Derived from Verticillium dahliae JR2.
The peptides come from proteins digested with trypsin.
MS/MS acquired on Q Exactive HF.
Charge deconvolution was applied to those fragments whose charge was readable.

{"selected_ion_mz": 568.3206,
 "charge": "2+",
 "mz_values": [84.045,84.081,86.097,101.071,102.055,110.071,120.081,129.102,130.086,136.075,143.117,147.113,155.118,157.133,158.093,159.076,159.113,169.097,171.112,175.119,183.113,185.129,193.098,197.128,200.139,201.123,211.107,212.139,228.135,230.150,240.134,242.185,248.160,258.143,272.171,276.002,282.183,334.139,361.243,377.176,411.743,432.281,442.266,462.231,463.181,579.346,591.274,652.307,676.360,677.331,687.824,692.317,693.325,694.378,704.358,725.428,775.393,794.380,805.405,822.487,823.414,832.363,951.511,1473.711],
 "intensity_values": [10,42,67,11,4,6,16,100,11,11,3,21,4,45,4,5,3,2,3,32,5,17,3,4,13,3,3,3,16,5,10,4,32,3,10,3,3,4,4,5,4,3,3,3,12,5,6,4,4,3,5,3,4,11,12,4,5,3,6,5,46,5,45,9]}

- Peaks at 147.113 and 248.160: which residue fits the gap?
  The step is 101.047; threonine (T) has residue mass 101.048 and matches it.

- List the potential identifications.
  ALKEDFAITK
Probability: 99%

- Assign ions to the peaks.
  y1 147.113
y2 248.160
y3 361.243
y4 432.281
y5 579.346
y6 694.378
y7 823.414
y8 951.511
b2 185.129
b4 442.266
b6 704.358
b7 775.393
y1-H2O 129.102
y1-NH3 130.086
y2-H2O 230.150
y6-H2O 676.360
y7-H2O 805.405
a2 157.133
internal KE-H2O 240.134
internal LK 242.185
internal KE 258.143
internal DFA 334.139
internal EDFA 463.181
imm E-H2O 84.045
imm K-NH3 84.081
imm L/I 86.097
imm E 102.055
imm F 120.081

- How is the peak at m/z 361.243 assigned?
  Assignment for m/z 361.243: y3, i.e. the last 3 residues (ITK), charge 1+.

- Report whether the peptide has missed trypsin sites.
  Missed cleavages: 1; C-terminal to K3.